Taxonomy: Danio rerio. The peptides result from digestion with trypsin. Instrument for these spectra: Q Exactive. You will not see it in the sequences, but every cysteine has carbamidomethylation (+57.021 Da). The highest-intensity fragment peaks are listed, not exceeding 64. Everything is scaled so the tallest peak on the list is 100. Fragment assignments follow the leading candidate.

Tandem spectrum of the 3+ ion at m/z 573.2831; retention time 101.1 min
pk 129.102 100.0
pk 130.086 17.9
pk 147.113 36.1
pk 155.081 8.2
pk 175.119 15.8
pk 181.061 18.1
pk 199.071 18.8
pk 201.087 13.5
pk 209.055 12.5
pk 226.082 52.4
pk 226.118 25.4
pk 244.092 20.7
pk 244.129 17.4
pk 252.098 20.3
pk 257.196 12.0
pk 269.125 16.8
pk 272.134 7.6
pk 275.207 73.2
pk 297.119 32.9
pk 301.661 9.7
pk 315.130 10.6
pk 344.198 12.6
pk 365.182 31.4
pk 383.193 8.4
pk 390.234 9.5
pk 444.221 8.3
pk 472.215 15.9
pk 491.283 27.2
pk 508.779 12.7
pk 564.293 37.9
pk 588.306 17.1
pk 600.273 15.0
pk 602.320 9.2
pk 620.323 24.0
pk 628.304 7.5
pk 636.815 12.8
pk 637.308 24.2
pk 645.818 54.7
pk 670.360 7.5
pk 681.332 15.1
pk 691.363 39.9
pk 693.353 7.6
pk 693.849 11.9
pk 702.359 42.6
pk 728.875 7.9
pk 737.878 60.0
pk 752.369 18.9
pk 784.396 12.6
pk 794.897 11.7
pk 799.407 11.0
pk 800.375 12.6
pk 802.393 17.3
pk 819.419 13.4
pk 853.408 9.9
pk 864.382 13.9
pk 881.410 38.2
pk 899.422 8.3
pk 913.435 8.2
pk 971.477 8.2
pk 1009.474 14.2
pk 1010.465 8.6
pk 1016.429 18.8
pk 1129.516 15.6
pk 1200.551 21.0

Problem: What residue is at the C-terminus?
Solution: Lysine, i.e. K.

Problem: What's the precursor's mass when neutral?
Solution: From (m/z − 1.00728) × 3 we get 1716.827 Da.

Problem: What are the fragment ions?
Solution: [(147.113, "y1+ +K"), (275.207, "y2+ +K"), (390.234, "y3+ +D"), (491.283, "y4+ +T"), (620.323, "y5+ +E"), (691.363, "y6+ +A"), (819.419, "y7+ +Q"), (588.306, "y10++ +RAE"), (645.818, "y11++ +D"), (702.359, "y12++ +L"), (737.878, "y13++ +A"), (794.897, "y14++ +N"), (244.092, "b2+ +EN"), (315.130, "b3+ +A"), (899.422, "b8+"), (129.102, "y1-H2O+"), (130.086, "y1-NH3+"), (257.196, "y2-H2O+"), (602.320, "y5-H2O+"), (301.661, "y5-H2O++"), (802.393, "y7-NH3+"), (636.815, "y11-H2O++"), (637.308, "y11-NH3++"), (693.353, "y12-H2O++"), (693.849, "y12-NH3++"), (728.875, "y13-H2O++"), (226.082, "b2-H2O+"), (297.119, "b3-H2O+"), (681.332, "b6-H2O+"), (752.369, "b7-H2O+"), (881.410, "b8-H2O+"), (1009.474, "b9-H2O+"), (201.087, "AE internal"), (244.129, "DK internal"), (272.134, "DR internal"), (472.215, "DRAE internal")]

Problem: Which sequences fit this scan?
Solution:
- ENALDRAEQAETDKK - 0.99

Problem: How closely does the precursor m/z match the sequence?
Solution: -0.2 ppm, based on a calculated m/z of 573.2832.